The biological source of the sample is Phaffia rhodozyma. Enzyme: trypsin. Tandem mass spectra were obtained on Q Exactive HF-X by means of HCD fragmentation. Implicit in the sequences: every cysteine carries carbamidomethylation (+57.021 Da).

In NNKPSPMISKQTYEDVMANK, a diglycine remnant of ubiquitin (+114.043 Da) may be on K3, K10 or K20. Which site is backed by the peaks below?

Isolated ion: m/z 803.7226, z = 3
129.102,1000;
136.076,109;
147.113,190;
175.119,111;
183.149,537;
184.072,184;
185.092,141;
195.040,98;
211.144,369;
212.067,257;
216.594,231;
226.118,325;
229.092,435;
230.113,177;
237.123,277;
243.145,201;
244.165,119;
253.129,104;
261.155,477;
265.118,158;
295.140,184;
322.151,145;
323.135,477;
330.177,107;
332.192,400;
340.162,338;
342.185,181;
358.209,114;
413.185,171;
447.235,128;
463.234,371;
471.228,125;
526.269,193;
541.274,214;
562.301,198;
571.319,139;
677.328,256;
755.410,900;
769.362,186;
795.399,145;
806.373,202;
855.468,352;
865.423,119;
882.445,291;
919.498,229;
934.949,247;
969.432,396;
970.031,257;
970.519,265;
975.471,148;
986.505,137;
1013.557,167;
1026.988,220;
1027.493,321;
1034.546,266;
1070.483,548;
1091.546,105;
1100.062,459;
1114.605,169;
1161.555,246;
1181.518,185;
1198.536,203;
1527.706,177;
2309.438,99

Result: site K10, NNKPSPMISK[GG]QTYEDVMANK. Supporting ion data: b8 at 882.445, y15++ at 934.949 and y17++ at 1026.988. Fit: K10, not K3. Modification at K10 explains y3 at 332.192, y8 at 969.432 and y9 at 1070.483; modification at K20 does not.

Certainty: near certain, 99%
Interpreted peaks:
  147.113 y1
  261.155 y2
  332.192 y3
  463.234 y4
  562.301 y5
  677.328 y6
  806.373 y7
  969.432 y8
  1070.483 y9
  1198.536 y10
  1527.706 y12
  934.949 y15++
  1026.988 y17++
  229.092 b2
  541.274 b5
  769.362 b7
  882.445 b8
  129.102 y1-H2O
  243.145 y2-H2O
  1181.518 y10-NH3
  212.067 b2-NH3
  340.162 b3-NH3
  865.423 b8-NH3
  342.185 PMI internal
  413.185 PSPM internal
  526.269 PSPMI internal
  136.076 immonium Y
  1027.493 y17++ M+1
Looks chimeric with: TYTQTTDLINVNPK [z=2] - y2 244.165, b2 265.118, y3 358.209, y5 571.319, y9 1013.557, y10 1114.605